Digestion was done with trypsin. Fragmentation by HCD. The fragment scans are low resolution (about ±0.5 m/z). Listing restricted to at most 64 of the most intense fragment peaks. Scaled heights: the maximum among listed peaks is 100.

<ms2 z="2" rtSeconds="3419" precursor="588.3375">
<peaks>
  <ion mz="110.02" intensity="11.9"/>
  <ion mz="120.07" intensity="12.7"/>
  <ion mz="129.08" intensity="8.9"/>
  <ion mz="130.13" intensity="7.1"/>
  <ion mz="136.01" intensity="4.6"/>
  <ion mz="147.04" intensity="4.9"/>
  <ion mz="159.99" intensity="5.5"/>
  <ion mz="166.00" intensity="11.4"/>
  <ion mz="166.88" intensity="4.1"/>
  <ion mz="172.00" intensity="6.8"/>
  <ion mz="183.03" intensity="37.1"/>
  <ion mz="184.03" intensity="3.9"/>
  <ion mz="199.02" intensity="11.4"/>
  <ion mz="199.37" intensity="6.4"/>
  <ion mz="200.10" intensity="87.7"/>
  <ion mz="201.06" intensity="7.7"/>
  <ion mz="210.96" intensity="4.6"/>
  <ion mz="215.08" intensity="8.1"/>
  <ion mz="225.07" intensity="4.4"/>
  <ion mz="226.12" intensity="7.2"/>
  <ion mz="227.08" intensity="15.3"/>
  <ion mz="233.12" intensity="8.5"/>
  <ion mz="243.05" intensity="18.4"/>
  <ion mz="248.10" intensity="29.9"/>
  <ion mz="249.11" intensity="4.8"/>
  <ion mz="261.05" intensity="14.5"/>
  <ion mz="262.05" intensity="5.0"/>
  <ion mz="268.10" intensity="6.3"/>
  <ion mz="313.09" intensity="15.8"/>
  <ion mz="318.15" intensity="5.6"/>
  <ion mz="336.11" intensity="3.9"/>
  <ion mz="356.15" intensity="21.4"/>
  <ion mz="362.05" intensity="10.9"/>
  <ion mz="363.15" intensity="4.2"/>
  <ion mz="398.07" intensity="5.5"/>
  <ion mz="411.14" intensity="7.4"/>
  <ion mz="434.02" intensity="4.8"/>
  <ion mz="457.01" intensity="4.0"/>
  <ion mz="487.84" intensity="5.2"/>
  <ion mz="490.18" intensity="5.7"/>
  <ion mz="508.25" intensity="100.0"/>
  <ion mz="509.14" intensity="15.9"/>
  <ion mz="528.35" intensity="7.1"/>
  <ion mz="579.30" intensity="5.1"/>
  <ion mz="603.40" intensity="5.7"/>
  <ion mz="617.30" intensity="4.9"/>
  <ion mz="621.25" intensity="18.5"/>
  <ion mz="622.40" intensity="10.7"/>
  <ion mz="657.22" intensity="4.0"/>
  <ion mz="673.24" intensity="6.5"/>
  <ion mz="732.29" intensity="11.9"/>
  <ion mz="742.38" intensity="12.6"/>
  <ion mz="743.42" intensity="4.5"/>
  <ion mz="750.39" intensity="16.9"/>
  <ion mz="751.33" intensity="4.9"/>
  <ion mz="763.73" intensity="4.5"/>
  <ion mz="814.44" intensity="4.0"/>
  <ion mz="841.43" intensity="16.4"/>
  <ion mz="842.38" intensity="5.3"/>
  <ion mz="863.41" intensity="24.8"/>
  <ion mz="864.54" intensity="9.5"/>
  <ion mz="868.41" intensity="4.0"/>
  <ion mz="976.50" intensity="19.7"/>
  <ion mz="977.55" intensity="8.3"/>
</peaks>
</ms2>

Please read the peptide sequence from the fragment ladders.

A precursor at m/z 588.3375 with charge 2+ means a neutral mass of 1174.660 Da.

y series, C-terminal residue first, counted from water plus a proton (19.018):
y1 147.04: +128.02 = K/Q
y2 248.10: +101.06 = T
y3 411.14: +163.04 = Y
y4 508.25: +97.11 = P
y5 621.25: +113.00 = L/I
y6 750.39: +129.14 = E
y7 863.41: +113.02 = L/I
y8 976.50: +113.09 = L/I
The last y ion falls 199.17 short of MH+, which corresponds to a gap that could be A + K/Q

b series, N-terminal end first, starting from the mass of a proton (1.007):
b2 200.10: +199.09 = a gap that could be A + K/Q
b3 313.09: +112.99 = L/I

These singly charged ions give only part of the sequence: <gap 199.09>LLELPYT(K/Q). Each L may be isoleucine.

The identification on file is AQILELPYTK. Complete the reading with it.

AQ weighs 199.096, for the gap of 199.09.
Peptide mass: 1174.660 Da (calculated).

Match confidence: almost certain, 99%
Ions assigned: y1-H2O at 129.08, imm. Y at 136.01, y1 at 147.04, a2 at 172.00, b2-NH3 at 183.03, b2 at 200.10, y2 at 248.10, b3 at 313.09, y3 at 411.14, y4-H2O at 490.18, y4 at 508.25, y4 iso1 at 509.14, precursor-H2O++ at 579.30, y5 at 621.25, y6-H2O at 732.29, y6 at 750.39, y6 iso1 at 751.33, y7 at 863.41, y7 iso1 at 864.54, y8 at 976.50, y8 iso1 at 977.55